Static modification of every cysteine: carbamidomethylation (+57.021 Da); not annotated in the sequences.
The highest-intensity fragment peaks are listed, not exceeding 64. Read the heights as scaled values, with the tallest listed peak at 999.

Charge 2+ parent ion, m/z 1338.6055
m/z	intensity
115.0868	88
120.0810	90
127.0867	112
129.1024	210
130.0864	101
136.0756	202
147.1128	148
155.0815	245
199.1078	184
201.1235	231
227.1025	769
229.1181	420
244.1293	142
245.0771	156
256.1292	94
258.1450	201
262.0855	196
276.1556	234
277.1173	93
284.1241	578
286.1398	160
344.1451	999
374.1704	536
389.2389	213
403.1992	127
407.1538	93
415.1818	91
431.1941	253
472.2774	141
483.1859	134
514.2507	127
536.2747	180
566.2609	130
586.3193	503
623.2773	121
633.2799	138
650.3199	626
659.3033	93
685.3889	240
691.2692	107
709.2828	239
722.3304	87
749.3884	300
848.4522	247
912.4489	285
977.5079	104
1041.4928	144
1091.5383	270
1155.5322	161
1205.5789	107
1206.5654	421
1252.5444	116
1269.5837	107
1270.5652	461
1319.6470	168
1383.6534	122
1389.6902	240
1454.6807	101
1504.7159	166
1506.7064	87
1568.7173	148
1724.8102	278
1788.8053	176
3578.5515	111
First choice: VEDLGPEFGYDALN[+0.9840]NEYVNM[+15.9949]IEK
Assignment confidence: 0.90
Close rivals: n/a
Modifications: deamidation on N14 and oxidation on M20 | Molecular formula: C118H174N26O43S | Precursor error: +0.6 ppm | Share of listed intensity explained: 82% | Precursor neutral mass: 2675.196 Da
What each peak is: 147.1128 (y1), 276.1556 (y2), 389.2389 (y3), 536.2747 (y4), 650.3199 (y5), 749.3884 (y6), 912.4489 (y7), 1041.4928 (y8), 1155.5322 (y9), 1270.5652 (y10), 1383.6534 (y11), 1454.6807 (y12), 229.1181 (b2), 344.1451 (b3), 514.2507 (b5), 129.1024 (y1-H2O), 130.0864 (y1-NH3), 258.1450 (y2-H2O), 472.2774 (y4-CH4SO), 586.3193 (y5-CH4SO), 685.3889 (y6-CH4SO), 848.4522 (y7-CH4SO), 1091.5383 (y9-CH4SO), 1206.5654 (y10-CH4SO), 1252.5444 (y10-H2O), 1319.6470 (y11-CH4SO), 722.3304 (b7-H2O), 201.1235 (a2), 127.0867 (int GP-CO), 155.0815 (int GP), 199.1078 (int PE-CO), 227.1025 (int PE), 245.0771 (int ED), 262.0855 (int NM[+15.9949]), 277.1173 (int EF), 284.1241 (int GPE), 286.1398 (int DLG), 374.1704 (int PEF), 407.1538 (int NEY), 415.1818 (int EDLG), 431.1941 (int GPEF), 483.1859 (int FGYD), 709.2828 (int PEFGYD), 120.0810 (immonium F), 136.0756 (immonium Y)

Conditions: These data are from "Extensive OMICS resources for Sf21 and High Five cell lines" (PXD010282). Species in the dataset: Spodoptera frugiperda and Trichoplusia ni. Digestion enzyme: trypsin. The software merged each recognised isotope cluster into one peak at charge 1.